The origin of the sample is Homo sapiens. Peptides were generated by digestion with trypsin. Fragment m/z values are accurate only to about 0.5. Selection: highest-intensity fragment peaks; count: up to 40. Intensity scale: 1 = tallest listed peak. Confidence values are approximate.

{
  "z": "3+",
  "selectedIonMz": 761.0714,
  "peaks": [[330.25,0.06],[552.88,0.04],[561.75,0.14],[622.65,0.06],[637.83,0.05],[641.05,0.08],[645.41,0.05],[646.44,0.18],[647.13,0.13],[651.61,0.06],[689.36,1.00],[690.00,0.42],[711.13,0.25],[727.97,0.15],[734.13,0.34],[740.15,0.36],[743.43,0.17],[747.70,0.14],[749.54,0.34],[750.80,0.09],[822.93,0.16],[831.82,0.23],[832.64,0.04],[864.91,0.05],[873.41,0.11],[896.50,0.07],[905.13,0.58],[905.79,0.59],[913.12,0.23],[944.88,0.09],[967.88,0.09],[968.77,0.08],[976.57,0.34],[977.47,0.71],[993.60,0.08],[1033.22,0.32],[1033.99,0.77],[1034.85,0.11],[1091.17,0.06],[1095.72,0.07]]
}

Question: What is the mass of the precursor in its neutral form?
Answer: 2280.192 Da, which is the difference m/z − 1.00728 multiplied by 3.

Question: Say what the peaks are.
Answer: 993.60 [y8] | 561.75 [y9(2+)] | 646.44 [y11(2+)] | 711.13 [y12(2+)] | 831.82 [y14(2+)] | 905.13 [y15(2+)] | 976.57 [y16(2+)] | 651.61 [y16(3+)] | 1033.22 [y17(2+)] | 689.36 [y17(3+)] | 330.25 [b3] | 822.93 [y14-NH3(2+) or y14-H2O(2+)]

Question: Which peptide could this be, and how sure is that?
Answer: {"TDLE(me)M(ox)QIEGLKEELAYLKK": "85%", "anything else": "15%"}

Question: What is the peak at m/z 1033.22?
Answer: The signal at m/z 1033.22 corresponds to y17(2+), namely the last 17 residues (LEMQIEGLKEELAYLKK), charge 2+.

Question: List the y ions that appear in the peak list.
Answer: y8, y9, y11, y12, y14, y15, y16 and y17.

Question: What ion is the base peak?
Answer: The m/z 689.36 peak is y17(3+), meaning the last 17 residues (LEMQIEGLKEELAYLKK), charge 3+.

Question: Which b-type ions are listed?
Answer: b3.